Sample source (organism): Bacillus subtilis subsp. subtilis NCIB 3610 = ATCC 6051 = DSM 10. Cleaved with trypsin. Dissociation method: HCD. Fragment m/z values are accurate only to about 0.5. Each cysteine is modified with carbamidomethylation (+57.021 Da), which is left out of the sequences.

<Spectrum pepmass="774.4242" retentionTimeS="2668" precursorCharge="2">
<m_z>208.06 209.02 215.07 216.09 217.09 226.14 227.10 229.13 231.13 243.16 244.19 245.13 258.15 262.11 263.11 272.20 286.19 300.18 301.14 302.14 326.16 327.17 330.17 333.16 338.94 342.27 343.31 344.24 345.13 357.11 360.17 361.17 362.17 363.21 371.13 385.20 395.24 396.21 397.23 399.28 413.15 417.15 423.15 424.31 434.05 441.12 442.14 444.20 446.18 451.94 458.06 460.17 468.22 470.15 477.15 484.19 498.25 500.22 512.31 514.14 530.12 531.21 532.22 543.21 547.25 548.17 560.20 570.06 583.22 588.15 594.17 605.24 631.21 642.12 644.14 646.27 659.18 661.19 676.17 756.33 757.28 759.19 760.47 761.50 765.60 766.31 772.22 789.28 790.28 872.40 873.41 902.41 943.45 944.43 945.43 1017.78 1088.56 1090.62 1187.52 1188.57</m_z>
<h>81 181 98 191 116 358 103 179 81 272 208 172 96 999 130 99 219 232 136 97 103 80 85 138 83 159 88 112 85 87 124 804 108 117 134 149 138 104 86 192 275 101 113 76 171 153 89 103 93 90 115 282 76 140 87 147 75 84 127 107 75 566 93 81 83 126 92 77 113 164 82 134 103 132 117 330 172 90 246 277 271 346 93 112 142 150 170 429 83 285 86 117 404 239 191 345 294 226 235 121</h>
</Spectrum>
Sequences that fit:
  KNTNFAIIDAVVDK (prob. 99%)
Mods: none | Calculated monoisotopic mass: 1546.8355 Da | Explained intensity: 48% | From protein: ABC transporter guanosine-binding protein NupN (nupN, O05252) | Protein positions: 124-137 | Species: Bacillus subtilis | Order not fixed by the main ion series: K1-N2, D13-K14
Peak annotations: a2 = 215.07 | b2-NH3 = 226.14 | b2 = 243.16 | y2 = 262.11 | b3-H2O = 326.16 | b3 = 344.24 | y3 = 361.17 | y3 isotope = 362.17 | b4-NH3 = 441.12 | b4 = 458.06 | y4 = 460.17 | y5 = 531.21 | y5 isotope = 532.22 | b5-NH3 = 588.15 | b5 = 605.24 | y6 = 646.27 | b6-NH3 = 659.18 | b6 = 676.17 | y7 = 759.19 | p-H2O++ = 765.60 | b7 = 789.28 | b7 isotope = 790.28 | y8 = 872.40 | y8 isotope = 873.41 | b8 = 902.41 | y9 = 943.45 | y9 isotope = 944.43 | b10 = 1088.56 | y10 = 1090.62 | b11 = 1187.52 | b11 isotope = 1188.57